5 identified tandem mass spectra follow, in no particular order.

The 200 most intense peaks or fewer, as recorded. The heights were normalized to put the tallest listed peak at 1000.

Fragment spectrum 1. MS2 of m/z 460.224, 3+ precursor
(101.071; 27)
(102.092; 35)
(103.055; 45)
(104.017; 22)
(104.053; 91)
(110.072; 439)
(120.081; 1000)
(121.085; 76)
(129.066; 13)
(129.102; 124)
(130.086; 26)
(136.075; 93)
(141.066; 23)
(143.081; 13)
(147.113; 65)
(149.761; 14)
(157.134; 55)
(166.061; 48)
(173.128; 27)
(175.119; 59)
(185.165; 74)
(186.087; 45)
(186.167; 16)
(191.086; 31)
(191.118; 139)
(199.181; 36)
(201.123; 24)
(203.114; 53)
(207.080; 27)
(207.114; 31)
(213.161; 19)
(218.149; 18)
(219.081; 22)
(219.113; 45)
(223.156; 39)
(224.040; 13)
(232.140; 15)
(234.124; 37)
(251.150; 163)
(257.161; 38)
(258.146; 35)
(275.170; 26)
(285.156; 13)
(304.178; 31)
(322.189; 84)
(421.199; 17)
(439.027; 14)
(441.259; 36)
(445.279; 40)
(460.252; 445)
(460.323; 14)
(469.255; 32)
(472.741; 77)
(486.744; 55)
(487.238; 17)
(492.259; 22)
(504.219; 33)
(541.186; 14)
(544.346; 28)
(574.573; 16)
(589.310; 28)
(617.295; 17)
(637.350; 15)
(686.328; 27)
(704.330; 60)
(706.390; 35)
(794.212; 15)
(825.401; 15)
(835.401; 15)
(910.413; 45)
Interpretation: FALHPDGPHLSMG
Assignment confidence: strong, 90%
Share of listed intensity explained: 54%
Labelled peaks: imm(M) = 104.053 | imm(H) = 110.072 | imm(F) = 120.081 | imm(F) M+1 = 121.085 | LS-CO internal = 173.128 | SM-CO internal = 191.086 | a2 = 191.118 | LS internal = 201.123 | y2 = 207.080 | SM internal = 219.081 | b2 = 219.113 | LH-CO internal = 223.156 | LH internal = 251.150 | ALH internal = 322.189 | a4 = 441.259 | b4 = 469.255 | b9 2+ = 486.744 | PDGPH internal = 504.219 | b8 = 835.401 | y9 = 910.413

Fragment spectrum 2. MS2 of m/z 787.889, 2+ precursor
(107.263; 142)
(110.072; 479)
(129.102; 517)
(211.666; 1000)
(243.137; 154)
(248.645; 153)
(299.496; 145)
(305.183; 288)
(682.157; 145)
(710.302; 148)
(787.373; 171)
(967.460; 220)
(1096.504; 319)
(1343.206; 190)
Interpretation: ELVHEADEALYSAK
Assignment confidence: strong, 90%
Share of listed intensity explained: 49%
Labelled peaks: imm(H) = 110.072 | y1-H2O = 129.102 | b2 = 243.137 | y3 = 305.183 | y9 = 967.460 | y10 = 1096.504

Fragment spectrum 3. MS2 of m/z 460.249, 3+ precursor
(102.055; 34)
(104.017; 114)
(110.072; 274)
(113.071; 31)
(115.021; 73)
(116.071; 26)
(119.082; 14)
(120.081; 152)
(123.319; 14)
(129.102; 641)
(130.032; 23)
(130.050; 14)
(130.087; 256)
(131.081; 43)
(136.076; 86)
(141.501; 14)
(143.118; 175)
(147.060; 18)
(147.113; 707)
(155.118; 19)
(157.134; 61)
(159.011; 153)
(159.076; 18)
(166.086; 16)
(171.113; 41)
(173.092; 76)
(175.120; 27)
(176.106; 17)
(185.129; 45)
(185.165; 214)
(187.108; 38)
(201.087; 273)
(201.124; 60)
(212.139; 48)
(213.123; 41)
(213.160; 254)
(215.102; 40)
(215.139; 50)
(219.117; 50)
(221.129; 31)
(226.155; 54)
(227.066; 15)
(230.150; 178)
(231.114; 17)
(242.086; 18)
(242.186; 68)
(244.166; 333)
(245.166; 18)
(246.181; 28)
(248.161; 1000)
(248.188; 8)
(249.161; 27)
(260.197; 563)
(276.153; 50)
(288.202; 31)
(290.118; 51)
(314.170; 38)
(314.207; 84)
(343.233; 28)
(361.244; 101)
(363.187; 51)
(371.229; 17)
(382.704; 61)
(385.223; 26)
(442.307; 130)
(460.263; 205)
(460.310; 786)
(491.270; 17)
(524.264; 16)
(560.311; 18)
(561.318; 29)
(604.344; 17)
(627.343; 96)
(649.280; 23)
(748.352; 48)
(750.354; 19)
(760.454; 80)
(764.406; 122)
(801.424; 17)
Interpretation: DIRIEHIEEPK
Assignment confidence: very strong, 99%
Share of listed intensity explained: 31%
Labelled peaks: imm(E) = 102.055 | imm(H) = 110.072 | y1-H2O = 129.102 | y1-NH3 = 130.087 | y1 = 147.113 | y3 2+ = 187.108 | a2 = 201.124 | y2-H2O = 226.155 | y2 = 244.166 | y2 M+1 = 245.166 | b6 2+ = 382.704 | b3 = 385.223 | b5 = 627.343 | b6 = 764.406

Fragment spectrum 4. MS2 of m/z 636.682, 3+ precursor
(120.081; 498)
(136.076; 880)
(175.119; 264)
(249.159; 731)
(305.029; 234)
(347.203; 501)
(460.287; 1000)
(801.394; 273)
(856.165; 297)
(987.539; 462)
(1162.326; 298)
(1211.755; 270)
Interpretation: YILSLTTEGIDEILATR
Assignment confidence: strong, 90%
Share of listed intensity explained: 67%
Labelled peaks: imm(Y) = 136.076 | y1 = 175.119 | a2 = 249.159 | y3 = 347.203 | y4 = 460.287 | y9 = 987.539

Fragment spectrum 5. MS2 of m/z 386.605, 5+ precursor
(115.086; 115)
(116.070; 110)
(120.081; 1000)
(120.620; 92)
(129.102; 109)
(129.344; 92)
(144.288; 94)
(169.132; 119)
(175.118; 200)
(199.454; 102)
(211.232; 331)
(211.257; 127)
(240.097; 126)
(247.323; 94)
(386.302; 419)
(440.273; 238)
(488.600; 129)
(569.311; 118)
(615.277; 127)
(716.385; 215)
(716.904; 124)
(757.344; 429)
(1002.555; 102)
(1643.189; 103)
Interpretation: AAVRDEDPVLFFEHKR
Assignment confidence: strong, 90%
Share of listed intensity explained: 49%
Labelled peaks: a2 = 115.086 | imm(F) = 120.081 | y1 = 175.118 | y3 = 440.273 | y4 = 569.311 | y5 = 716.385 | b7 = 757.344

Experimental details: Taxon: Bacillus subtilis subsp. subtilis str. 168. Enzymatic digestion was performed using trypsin. The instrument was Q Exactive.